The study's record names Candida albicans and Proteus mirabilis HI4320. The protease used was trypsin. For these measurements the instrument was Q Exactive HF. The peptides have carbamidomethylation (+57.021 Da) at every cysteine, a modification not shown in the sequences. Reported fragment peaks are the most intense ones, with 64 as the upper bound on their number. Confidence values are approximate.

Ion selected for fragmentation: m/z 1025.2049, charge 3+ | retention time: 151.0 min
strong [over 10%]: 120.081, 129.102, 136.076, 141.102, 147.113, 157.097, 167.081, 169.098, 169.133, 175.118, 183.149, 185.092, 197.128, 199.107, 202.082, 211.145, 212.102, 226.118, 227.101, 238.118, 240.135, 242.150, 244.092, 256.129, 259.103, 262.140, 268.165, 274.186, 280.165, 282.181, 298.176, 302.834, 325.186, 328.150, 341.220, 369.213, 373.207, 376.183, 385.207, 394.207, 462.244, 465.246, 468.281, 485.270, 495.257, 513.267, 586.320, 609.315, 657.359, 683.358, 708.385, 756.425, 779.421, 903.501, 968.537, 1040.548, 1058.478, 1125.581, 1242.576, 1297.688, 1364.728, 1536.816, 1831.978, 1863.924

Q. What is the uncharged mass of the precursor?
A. Neutral mass = 3 × (m/z − 1.00728) = 3072.593 Da.

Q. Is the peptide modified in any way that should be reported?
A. No, nothing to report.

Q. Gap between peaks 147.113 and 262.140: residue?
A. Difference 115.027, in line with aspartate (D) (residue mass 115.027).

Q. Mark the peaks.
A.
120.081 → immonium F
129.102 → y1-H2O
147.113 → y1
157.097 → a2
167.081 → b2-H2O
185.092 → b2
238.118 → int APS-H2O
244.092 → int AGD
256.129 → int APS
262.140 → y2
268.165 → int VAP
280.165 → b3-H2O
282.181 → int IAP
298.176 → b3
325.186 → int PNI
369.213 → int IAPS
376.183 → y3
385.207 → b4
462.244 → int PNIH
468.281 → int PSALV
485.270 → a6
495.257 → b6-H2O
513.267 → b6
586.320 → y5
609.315 → int PNIHF
657.359 → y6
708.385 → int PNIHFV
756.425 → y7
903.501 → y8
1040.548 → y9
1058.478 → b12
1364.728 → y12
1831.978 → y17

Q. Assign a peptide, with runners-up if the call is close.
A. SPLSGASTNAGDIAPSALVPNIHFVAPINDK (confidence 99%)